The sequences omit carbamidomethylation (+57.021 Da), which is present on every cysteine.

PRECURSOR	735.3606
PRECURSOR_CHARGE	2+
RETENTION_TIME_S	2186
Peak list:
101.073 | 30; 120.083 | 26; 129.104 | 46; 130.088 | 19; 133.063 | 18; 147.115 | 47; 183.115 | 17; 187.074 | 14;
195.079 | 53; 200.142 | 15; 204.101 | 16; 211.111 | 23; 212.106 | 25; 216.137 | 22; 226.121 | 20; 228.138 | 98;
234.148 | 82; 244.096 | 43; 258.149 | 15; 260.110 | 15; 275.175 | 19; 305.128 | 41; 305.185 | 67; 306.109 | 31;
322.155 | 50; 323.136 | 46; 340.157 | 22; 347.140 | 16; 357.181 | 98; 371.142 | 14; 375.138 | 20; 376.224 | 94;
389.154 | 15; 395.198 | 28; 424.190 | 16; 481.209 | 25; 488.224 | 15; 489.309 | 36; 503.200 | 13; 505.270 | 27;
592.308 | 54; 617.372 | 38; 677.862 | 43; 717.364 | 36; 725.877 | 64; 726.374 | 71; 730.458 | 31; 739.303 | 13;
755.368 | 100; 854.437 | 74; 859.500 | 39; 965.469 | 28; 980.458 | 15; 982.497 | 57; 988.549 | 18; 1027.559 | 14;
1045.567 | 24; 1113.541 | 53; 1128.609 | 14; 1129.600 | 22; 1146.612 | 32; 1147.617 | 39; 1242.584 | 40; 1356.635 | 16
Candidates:
  INEMQVYSTEQK, very high
Modified residues: none
Molecular formula: C62H100N16O23S
Share of listed intensity explained: 42%
Cleavages seen: 10 of 11
Order taken from the database: T9-E10
Ion assignments:
101.073 Q immonium
129.104 y1-H2O
130.088 y1-NH3
147.115 y1
200.142 a2
211.111 b2-NH3
228.138 b2
258.149 y2-NH3
275.175 y2
340.157 b3-NH3
357.181 b3
371.142 internal-EMQ-H2O
375.138 internal-NEM
389.154 internal-EMQ
488.224 b4
503.200 internal-NEMQ
505.270 y4
592.308 y5
755.368 y6
854.437 y7
965.469 y8-NH3
982.497 y8
1113.541 y9
1242.584 y10
1356.635 y11

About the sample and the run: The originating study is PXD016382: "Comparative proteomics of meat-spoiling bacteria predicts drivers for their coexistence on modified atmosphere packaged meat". Conditions of this sample: material: bacterial cells; medium: meat simulation medium; time: exponential growth phase. Protease used: trypsin. Spectra were acquired by HCD fragmentation; the instrument was Q Exactive HF-X.